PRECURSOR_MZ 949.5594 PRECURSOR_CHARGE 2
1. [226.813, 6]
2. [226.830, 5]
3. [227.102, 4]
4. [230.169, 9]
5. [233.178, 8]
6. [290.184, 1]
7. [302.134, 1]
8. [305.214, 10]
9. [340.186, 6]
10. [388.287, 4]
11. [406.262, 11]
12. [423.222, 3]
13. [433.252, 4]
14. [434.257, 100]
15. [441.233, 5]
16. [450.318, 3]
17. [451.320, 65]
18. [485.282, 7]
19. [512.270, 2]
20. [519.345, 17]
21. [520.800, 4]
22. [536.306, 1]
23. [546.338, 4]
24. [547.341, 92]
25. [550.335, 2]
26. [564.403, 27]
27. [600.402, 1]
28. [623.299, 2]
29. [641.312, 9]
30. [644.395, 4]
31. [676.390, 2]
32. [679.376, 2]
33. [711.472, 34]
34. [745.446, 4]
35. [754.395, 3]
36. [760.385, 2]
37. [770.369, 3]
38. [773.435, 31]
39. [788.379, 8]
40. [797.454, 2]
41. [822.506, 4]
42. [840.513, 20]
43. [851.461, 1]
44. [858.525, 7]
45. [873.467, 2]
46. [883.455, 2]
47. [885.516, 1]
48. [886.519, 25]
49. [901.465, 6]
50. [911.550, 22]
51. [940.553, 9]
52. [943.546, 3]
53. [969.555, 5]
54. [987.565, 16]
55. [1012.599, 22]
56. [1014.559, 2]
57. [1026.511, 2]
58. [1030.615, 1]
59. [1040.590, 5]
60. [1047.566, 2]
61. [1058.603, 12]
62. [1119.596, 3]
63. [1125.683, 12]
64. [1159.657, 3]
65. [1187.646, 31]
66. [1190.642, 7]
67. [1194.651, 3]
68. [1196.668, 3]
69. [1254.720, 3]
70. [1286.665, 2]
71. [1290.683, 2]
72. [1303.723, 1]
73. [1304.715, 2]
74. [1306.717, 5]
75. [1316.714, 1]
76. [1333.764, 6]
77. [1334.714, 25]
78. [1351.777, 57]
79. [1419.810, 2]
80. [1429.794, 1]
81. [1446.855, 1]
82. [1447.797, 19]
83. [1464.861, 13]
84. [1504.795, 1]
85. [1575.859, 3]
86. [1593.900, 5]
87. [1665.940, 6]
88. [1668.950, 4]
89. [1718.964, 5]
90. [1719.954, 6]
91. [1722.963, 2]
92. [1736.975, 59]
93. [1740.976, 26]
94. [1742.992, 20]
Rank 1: (+304.21)-ELPELTAEFIK(+304.21) - almost certain, 99%
Modified residues: a TMTpro tag on the N-terminus and a TMTpro tag on K11
Formula: C76[13C]14H146N14[15N]4O25
Theoretical neutral mass: 1897.1058 Da
Error: -0.8 ppm
Matched intensity: 74%
Backbone bonds with an ion: 10 of 10
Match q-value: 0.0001
Residues the ladder does not order: none
Peak annotations:
m/z 451.320: y1
m/z 564.403: y2
m/z 711.472: y3
m/z 840.513: y4
m/z 911.550: y5
m/z 1012.599: y6
m/z 1125.683: y7
m/z 1254.720: y8
m/z 1351.777: y9
m/z 676.390: y9^2
m/z 1464.861: y10
m/z 434.257: b1
m/z 547.341: b2
m/z 644.395: b3
m/z 773.435: b4
m/z 886.519: b5
m/z 987.565: b6
m/z 1058.603: b7
m/z 1187.646: b8
m/z 1334.714: b9
m/z 1447.797: b10
m/z 822.506: y4-18
m/z 1333.764: y9-18
m/z 1446.855: y10-18
m/z 969.555: b6-18
m/z 1040.590: b7-18
m/z 1316.714: b9-18
m/z 1429.794: b10-18
m/z 406.262: a1
m/z 519.345: a2
m/z 858.525: a5
m/z 1030.615: a7
m/z 1159.657: a8
m/z 1306.717: a9
m/z 1419.810: a10
m/z 940.553: prec-18^2
m/z 227.102: internal PE
m/z 302.134: internal TAE
m/z 340.186: internal LPE
m/z 441.233: internal PELT
m/z 512.270: internal PELTA
m/z 641.312: internal PELTAE
m/z 305.214: intact tag

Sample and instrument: The peptides come from proteins digested with trypsin. For these measurements the instrument was Orbitrap Fusion Lumos.